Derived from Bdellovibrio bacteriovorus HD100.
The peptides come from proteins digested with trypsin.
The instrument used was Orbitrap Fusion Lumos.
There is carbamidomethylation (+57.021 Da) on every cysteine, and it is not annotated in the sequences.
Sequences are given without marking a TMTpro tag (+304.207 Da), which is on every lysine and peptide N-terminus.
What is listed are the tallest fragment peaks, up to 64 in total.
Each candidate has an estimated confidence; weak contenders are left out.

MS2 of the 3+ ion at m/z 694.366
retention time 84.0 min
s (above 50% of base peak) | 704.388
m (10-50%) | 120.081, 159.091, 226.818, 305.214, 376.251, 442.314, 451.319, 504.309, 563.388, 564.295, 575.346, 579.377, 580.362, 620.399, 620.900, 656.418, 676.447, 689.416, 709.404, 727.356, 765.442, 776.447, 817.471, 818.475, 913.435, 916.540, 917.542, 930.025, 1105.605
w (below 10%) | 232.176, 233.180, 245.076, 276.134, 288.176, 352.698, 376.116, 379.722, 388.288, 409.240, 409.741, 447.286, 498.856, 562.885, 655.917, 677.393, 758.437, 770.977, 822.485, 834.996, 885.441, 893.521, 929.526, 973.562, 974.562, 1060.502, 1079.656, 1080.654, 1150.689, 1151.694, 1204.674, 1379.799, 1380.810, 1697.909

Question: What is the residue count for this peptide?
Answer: 12 residues.

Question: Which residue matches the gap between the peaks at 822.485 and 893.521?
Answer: Subtraction gives 71.036, which matches the residue mass of alanine (A) (71.037).

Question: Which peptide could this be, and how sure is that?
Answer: GSDYWFQAIEEK (prob. 99%)

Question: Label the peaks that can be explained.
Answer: 451.32 is y1; 727.36 is b4; 913.44 is b5; 709.40 is y3; 120.08 is F immonium; 159.09 is W immonium; 564.30 is b3; 305.21 is whole tag; 580.36 is y2; 822.49 is y4; 885.44 is a5; 1060.50 is b6; 893.52 is y5
Probably co-isolated: DLGVSLTDVIGEGAK, 3+, precursor 694.74. Ions: 579.38 is y3; 689.42 is b4; 765.44 is y5; 776.45 is b5; 1105.61 is b8; 1204.67 is b9